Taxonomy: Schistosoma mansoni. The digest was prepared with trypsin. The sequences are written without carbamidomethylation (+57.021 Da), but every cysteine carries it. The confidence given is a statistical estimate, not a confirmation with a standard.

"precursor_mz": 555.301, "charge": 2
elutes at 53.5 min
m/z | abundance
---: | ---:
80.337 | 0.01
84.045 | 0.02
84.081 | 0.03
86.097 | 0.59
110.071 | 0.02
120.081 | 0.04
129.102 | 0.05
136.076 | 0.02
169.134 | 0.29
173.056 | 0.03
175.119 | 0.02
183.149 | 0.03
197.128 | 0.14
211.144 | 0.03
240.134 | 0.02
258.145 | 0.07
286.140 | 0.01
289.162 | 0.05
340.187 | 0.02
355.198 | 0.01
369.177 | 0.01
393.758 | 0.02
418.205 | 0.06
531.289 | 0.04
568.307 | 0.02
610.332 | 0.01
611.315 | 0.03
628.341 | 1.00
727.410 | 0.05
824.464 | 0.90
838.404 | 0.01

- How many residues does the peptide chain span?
  Length: 11 residues.

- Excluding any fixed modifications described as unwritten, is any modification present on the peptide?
  Yes, as follows: deamidation on N1.

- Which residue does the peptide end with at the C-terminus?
  R, arginine.

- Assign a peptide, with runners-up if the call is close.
  N[+0.9840]GIPVPLEGGR (almost certain)

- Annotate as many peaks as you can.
  175.119 (y1); 289.162 (y3); 418.205 (y4); 531.289 (y5); 628.341 (y6); 727.410 (y7); 824.464 (y8); 173.056 (b2); 286.140 (b3); 610.332 (y6-H2O); 611.315 (y6-NH3); 258.145 (a3); 169.134 (int PV-CO); 183.149 (int IP-CO); 197.128 (int PV); 211.144 (int IP); 340.187 (int PLE); 84.045 (immonium E-H2O); 86.097 (immonium L/I)